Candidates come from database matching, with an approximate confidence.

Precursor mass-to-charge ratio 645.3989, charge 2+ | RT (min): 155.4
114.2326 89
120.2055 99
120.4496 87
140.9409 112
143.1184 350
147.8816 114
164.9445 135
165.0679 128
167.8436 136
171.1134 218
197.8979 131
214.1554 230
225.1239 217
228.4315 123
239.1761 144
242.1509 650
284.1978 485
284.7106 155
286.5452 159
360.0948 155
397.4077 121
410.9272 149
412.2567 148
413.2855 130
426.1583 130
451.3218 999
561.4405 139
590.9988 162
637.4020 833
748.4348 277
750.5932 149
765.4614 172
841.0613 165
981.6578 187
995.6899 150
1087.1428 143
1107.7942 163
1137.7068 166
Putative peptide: GLLQLQWK[TMTpro] (99%)
Mods: a TMTpro tag on K8
Formula: C55[13C]7H101N13[15N]2O14
Precursor neutral mass: 1288.783 Da
Peak annotations:
114.2326 89 unknown
120.2055 99 unknown
120.4496 87 unknown
140.9409 112 unknown
143.1184 350 a2
147.8816 114 unknown
164.9445 135 unknown
165.0679 128 unknown
167.8436 136 unknown
171.1134 218 b2
197.8979 131 unknown
214.1554 230 int. LQ-CO
225.1239 217 unknown
228.4315 123 unknown
239.1761 144 unknown
242.1509 650 int. LQ
284.1978 485 b3
284.7106 155 unknown
286.5452 159 unknown
360.0948 155 unknown
397.4077 121 unknown
410.9272 149 unknown
412.2567 148 b4
413.2855 130 unknown
426.1583 130 unknown
451.3218 999 y1
561.4405 139 unknown
590.9988 162 unknown
637.4020 833 y2
748.4348 277 y3-NH3
750.5932 149 unknown
765.4614 172 y3
841.0613 165 unknown
981.6578 187 unknown
995.6899 150 unknown
1087.1428 143 unknown
1107.7942 163 unknown
1137.7068 166 unknown

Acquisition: The specimen is from Mus musculus. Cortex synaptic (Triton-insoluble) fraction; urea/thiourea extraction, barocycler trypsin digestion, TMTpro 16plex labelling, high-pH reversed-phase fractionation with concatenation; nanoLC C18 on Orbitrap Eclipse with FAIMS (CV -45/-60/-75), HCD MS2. Conditions of this sample: strain: Ts65Dn x B6C3F1 offspring; material: cerebral cortex synaptic fraction; extract: Triton-insoluble synaptic fraction. Proteins were cut into peptides with trypsin.